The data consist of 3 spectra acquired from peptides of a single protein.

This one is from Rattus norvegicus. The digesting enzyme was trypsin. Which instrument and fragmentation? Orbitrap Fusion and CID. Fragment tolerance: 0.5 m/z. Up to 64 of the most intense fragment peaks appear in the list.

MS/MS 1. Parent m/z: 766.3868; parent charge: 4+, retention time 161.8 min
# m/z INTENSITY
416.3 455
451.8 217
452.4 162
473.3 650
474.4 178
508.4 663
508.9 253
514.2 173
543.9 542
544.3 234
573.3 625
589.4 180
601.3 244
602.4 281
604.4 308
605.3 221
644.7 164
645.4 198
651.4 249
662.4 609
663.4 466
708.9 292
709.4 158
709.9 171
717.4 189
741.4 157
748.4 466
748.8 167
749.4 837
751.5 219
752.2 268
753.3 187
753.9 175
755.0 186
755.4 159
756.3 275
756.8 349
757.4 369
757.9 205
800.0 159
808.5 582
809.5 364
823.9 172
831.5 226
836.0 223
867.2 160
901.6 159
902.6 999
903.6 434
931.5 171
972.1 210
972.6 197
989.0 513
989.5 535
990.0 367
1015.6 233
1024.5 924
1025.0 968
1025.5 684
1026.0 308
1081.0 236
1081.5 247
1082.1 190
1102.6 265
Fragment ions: 416.3 is y3 +LQR; 473.3 is y4 +G; 604.4 is y5 +M; 751.5 is y6 +F; 808.5 is y7 +G; 1102.6 is y9 +YM; 823.9 is y15^2+; 989.0 is y18^2+ +DSQ; 1024.5 is y19^2+ +A; 1081.0 is y20^2+ +I; 717.4 is b4; 831.5 is b6 +GG; 902.6 is b7 +A; 800.0 is b14-H2O^2+; 972.1 is b18-H2O^2+; 601.3 is y10^2+ or b10^2+; 931.5 is y17^2+ or b17^2+; 1015.6 is b8 or y19-H2O^2+; 474.4 is y4 M+1; 809.5 is y7 M+1; 903.6 is b7 M+1
Best candidate: [iTRAQ8plex]-LGLEGGAIADSQISASSVYMGFMGLQR
Certainty: secure, 99%

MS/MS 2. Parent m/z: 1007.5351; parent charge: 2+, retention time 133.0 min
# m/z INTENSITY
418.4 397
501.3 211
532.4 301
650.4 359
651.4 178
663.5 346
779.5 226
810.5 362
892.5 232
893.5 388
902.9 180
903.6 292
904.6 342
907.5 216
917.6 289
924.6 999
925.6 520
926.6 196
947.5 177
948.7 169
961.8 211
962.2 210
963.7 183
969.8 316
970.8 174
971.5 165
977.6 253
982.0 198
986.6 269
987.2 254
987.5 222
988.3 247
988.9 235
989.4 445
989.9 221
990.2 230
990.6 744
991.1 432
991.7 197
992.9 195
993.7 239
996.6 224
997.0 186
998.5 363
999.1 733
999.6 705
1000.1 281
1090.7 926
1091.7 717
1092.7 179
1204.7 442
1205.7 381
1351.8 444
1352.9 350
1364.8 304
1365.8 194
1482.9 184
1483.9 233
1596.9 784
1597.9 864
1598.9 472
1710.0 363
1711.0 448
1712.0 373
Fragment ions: 650.4 is y5; 779.5 is y6 +E; 892.5 is y7 +L; 1090.7 is y9 +PT; 1204.7 is y10 +N; 1351.8 is y11 +F; 1482.9 is y12 +M; 1596.9 is y13 +N; 418.4 is b1 +[iTRAQ8plex]-I; 532.4 is b2 +N; 663.5 is b3 +M; 810.5 is b4 +F; 924.6 is b5 +N; 1364.8 is b9; 907.5 is b5-NH3; 993.7 is y8 or a6; 998.5 is precursor-H2O^2+; 651.4 is y5 M+1; 925.6 is b5 M+1; 1091.7 is y9 M+1; 1205.7 is y10 M+1; 1352.9 is y11 M+1; 1365.8 is b9 M+1; 1597.9 is y13 M+1
Best candidate: [iTRAQ8plex]-INMFNPTLEAQYIR
Certainty: secure, 99%

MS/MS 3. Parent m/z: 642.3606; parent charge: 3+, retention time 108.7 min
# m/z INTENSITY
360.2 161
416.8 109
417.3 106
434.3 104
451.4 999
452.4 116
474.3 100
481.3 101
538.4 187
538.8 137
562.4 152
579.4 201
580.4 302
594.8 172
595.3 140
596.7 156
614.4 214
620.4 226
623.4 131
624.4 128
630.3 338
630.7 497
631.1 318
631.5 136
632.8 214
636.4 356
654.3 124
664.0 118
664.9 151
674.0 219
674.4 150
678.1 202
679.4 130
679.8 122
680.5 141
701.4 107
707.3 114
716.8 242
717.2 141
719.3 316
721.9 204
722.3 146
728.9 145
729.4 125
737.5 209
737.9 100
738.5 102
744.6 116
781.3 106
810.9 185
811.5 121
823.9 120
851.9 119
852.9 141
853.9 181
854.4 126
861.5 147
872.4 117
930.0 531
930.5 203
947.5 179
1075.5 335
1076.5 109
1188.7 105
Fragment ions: 451.4 is y1 +K[iTRAQ8plex]; 579.4 is y2 +Q; 680.5 is y3 +T; 737.5 is y4 +G; 434.3 is b1 +[iTRAQ8plex]-E; 620.4 is b2 +W; 861.5 is b4 +LQ; 1075.5 is b6 +VD; 538.4 is b6^2+; 1188.7 is b7 +L; 594.8 is b7^2+; 623.4 is b8^2+ +G; 674.0 is b9^2+ +T; 728.9 is b10-H2O^2+; 636.4 is precursor-H2O^3+; 452.4 is y1 M+1; 1076.5 is b6 M+1
Best candidate: [iTRAQ8plex]-EWLQVDLGTQK[iTRAQ8plex]
Certainty: secure, 99%

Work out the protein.
Lactadherin (Mfge8, P70490).

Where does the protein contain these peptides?
LGLEGGAIADSQISASSVYMGFMGLQR (115-141), INMFNPTLEAQYIR (235-248), EWLQVDLGTQK (329-339).

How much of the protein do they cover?
52 of the 427 residues, or 12%.